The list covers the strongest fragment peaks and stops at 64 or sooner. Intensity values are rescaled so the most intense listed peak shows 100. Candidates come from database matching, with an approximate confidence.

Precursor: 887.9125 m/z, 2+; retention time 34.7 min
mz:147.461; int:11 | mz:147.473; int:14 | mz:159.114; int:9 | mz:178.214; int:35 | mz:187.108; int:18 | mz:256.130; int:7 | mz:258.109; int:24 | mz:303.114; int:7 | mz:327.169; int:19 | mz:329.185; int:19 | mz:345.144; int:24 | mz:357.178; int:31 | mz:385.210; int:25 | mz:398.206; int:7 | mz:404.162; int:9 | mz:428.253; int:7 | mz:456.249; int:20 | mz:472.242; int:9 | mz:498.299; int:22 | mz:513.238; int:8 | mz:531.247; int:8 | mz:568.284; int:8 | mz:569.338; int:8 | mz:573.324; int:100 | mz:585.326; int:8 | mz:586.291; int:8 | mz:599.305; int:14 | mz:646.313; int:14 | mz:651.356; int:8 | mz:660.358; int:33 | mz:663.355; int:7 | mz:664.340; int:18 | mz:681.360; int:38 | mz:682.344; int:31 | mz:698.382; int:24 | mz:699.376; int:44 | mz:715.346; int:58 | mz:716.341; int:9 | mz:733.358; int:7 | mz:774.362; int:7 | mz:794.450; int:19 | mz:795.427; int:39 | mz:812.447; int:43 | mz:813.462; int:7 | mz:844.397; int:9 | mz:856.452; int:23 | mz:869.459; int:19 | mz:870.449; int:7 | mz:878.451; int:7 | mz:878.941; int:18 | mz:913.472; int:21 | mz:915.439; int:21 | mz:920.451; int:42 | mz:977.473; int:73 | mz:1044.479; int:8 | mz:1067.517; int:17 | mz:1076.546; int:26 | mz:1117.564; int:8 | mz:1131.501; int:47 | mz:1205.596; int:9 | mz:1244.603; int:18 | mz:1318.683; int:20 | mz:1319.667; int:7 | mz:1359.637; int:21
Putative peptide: SVSAADLSEAEPTLTHM[+15.9949] (good, 95%)
Calculated monoisotopic mass: 1773.8091 Da | Bonds covered: 10 of 16 | Precursor neutral mass: 1773.810 Da | Specificity: one end was not made by the enzyme
What each peak is:
| m/z | ion |
|---|---|
| 159.114 | a2 |
| 187.108 | b2 |
| 256.130 | b3-H2O |
| 258.109 | internal-AAD |
| 303.114 | y2 |
| 327.169 | b4-H2O |
| 329.185 | internal-VSAA |
| 345.144 | internal-SAAD |
| 398.206 | b5-H2O |
| 404.162 | y3 |
| 513.238 | b6-H2O |
| 531.247 | b6 |
| 651.356 | y6-CH4SO |
| 715.346 | y6 |
| 716.341 | y6 13C |
| 844.397 | y7 |
| 878.941 | precursor-H2O^2+ |
| 915.439 | y8 |
| 1044.479 | y9 |
| 1067.517 | y10-CH4SO |
| 1131.501 | y10 |
| 1244.603 | y11 |
| 1359.637 | y12 |

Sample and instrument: The sample: run type: standard; material: synthetic tryptic peptide pool. Fragmentation by HCD; spectra measured on Orbitrap Fusion ETD. No biological sample was used; the peptides were synthesised.